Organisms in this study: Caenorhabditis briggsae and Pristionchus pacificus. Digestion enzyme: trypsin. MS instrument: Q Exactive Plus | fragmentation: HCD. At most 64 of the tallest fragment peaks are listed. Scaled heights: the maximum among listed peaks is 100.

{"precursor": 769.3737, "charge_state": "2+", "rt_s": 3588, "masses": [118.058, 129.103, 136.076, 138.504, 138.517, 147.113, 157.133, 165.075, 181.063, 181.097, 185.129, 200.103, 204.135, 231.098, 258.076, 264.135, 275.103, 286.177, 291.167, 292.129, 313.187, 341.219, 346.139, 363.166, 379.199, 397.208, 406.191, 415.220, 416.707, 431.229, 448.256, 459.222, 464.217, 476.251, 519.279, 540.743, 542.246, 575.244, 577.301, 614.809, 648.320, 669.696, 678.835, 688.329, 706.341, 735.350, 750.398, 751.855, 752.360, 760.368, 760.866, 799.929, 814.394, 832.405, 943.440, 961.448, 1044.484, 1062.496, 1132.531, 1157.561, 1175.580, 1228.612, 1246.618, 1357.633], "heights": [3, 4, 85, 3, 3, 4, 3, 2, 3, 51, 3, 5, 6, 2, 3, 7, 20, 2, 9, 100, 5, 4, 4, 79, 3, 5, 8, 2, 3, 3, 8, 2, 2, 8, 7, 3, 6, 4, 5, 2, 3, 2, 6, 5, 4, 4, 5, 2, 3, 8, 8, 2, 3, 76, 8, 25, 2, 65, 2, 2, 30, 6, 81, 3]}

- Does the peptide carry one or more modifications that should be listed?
  No, none to report.

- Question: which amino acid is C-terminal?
  Lysine, symbol K.

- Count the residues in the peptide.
  14 residues.

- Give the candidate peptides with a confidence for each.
  YQALTEPSELDSGK - 99%

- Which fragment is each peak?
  [(292.13, "b2"), (136.08, "imm(Y)"), (1246.62, "y12"), (363.17, "b3"), (832.41, "y8"), (1062.50, "y10"), (1175.58, "y11"), (961.45, "y9"), (275.10, "b2-NH3"), (291.17, "y3"), (448.26, "a4"), (476.25, "b4"), (760.87, "prec-NH3++"), (760.37, "prec-H2O++"), (406.19, "y4"), (943.44, "y9-H2O"), (264.14, "a2"), (519.28, "y5"), (1228.61, "y12-H2O"), (542.25, "int(PSELD)"), (204.14, "y2"), (678.84, "y13-H2O++"), (688.33, "b6-H2O"), (313.19, "int(QAL)"), (577.30, "b5"), (200.10, "int(QA)"), (346.14, "b3-NH3"), (147.11, "y1"), (129.10, "y1-H2O"), (735.35, "y7"), (706.34, "b6"), (814.39, "y8-H2O"), (185.13, "int(AL)"), (416.71, "y8++"), (157.13, "int(AL-CO)"), (648.32, "y6"), (286.18, "int(ALT)"), (614.81, "y12-H2O++"), (1044.48, "y10-H2O"), (1157.56, "y11-H2O"), (459.22, "b4-NH3"), (231.10, "int(TE)"), (415.22, "int(ALTE)")]

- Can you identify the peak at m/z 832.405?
  m/z 832.405: y8, the last 8 residues (PSELDSGK), charge 1+.